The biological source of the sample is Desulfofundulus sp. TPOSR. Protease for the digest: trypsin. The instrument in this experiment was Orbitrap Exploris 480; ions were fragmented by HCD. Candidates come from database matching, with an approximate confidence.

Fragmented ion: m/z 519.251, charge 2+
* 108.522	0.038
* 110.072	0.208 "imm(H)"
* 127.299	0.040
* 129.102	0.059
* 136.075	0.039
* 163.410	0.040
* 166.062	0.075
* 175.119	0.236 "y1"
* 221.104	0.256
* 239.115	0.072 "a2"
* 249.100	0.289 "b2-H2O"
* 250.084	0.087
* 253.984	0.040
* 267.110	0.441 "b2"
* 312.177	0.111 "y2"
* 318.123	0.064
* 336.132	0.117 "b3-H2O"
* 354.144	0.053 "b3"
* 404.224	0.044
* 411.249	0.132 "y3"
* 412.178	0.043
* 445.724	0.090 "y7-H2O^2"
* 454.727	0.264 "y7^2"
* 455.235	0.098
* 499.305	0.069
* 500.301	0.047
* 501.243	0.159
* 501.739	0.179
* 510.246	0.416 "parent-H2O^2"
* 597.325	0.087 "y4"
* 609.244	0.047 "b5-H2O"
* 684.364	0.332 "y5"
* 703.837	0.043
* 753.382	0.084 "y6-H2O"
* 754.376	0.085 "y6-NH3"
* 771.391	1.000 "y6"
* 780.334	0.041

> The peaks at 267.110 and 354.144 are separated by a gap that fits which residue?
The gap comes to 87.034. The residue that fits is serine (S), residue mass 87.032.

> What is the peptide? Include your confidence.
EHSSWVHR - near certain, 99%